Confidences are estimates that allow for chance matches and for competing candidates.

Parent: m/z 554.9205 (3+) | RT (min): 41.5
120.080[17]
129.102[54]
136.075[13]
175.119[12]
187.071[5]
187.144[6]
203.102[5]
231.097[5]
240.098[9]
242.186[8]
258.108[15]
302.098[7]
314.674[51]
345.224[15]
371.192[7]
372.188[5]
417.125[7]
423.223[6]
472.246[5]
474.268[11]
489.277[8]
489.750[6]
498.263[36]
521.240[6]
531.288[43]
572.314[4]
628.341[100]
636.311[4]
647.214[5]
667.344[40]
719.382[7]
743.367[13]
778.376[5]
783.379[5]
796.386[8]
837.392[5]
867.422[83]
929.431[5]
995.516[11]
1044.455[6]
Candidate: SSTITEDGEDPGEGLR
Match confidence: 99%
Also possible: none found
Calculated mass: 1661.7380 Da
Matched intensity: 47%
Bonds covered: 8 of 15
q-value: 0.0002
Organism: Pisum sativum
Identified fragments:
175.12  y1
187.07  internal GE
203.10  internal TE-CO
231.10  internal TE
258.11  b3-H2O
302.10  internal EDG
314.67  y6++
345.22  y3
371.19  b4-H2O
372.19  y7++
417.13  internal DGED
474.27  y4
531.29  y5
628.34  y6
743.37  y7
929.43  y9
1044.46  y10

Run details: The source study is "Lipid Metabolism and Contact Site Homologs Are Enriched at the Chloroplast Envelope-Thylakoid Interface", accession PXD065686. Source organism: Lathyrus oleraceus. Sample details: material: chloroplast membrane fraction; extract: sucrose gradient membrane fraction, in-gel tryptic digest. enzyme=trypsin. Measured on Orbitrap Eclipse.